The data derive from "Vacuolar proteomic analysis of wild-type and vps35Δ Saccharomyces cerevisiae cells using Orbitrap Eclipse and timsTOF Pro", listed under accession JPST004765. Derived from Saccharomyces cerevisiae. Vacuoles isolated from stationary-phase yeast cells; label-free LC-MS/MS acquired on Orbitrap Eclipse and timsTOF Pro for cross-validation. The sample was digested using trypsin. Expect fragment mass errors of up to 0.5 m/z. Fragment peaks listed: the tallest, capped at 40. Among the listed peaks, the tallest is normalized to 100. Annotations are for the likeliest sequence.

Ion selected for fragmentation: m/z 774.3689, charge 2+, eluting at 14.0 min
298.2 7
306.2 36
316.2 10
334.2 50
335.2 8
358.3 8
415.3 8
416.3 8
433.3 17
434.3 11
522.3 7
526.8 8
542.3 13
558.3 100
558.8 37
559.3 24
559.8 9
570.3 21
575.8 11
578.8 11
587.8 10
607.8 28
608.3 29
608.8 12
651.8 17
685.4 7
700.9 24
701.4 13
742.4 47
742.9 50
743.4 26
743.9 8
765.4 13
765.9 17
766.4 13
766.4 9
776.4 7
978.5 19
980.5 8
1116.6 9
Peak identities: y4+ 522.3; y8+ 978.5; y9++ +H 558.3; y10++ +V 607.8; y11++ +W 700.9; b2+ +FW 334.2; b3+ +V 433.3; b4+ +H 570.3; b10++ 651.8; y3-NH3+ 358.3; b2-H2O+ 316.2; b3-H2O+ 415.3; b3-NH3+ 416.3; a2+ 306.2; a4+ 542.3; p-H2O++ 765.4
Possible sequences:
  FWVHNDNLM(ox)EVK - 0.99
Precursor mass error: -0.4 ppm
Bond coverage: 6 of 11
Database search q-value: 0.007
Species: Saccharomyces cerevisiae